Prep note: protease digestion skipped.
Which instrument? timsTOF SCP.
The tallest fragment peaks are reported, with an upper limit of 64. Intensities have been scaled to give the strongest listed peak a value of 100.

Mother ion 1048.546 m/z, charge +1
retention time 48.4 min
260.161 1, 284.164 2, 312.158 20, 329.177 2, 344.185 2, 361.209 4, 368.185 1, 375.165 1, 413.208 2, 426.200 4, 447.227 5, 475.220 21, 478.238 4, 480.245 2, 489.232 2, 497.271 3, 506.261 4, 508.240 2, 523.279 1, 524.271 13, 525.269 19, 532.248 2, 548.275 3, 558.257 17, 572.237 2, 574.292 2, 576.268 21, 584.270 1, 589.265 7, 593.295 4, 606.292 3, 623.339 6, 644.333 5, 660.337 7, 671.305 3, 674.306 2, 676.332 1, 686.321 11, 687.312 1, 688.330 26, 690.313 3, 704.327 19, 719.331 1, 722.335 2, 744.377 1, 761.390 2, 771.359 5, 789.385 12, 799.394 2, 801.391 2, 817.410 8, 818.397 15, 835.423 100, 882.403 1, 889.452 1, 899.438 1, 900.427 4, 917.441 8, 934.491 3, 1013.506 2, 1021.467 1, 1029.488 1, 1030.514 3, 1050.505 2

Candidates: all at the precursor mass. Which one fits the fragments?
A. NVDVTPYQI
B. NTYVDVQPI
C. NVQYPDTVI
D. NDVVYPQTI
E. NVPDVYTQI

Chosen: E (NVPDVYTQI).

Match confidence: firm
Explained peaks:
- 260.16: y2
- 361.21: y3
- 524.27: y4
- 623.34: y5
- 835.42: y7
- 934.49: y8
- 426.20: b4
- 525.27: b5
- 688.33: b6
- 789.39: b7
- 917.44: b8
- 506.26: y4-18
- 817.41: y7-18
- 818.40: y7-17
- 508.24: b5-17
- 671.31: b6-17
- 497.27: a5
- 660.34: a6
- 761.39: a7
- 889.45: a8
- 1030.51: prec-18
- 312.16: VPD internal
- 475.22: PDVY internal
- 576.27: PDVYT internal
- 704.33: PDVYTQ internal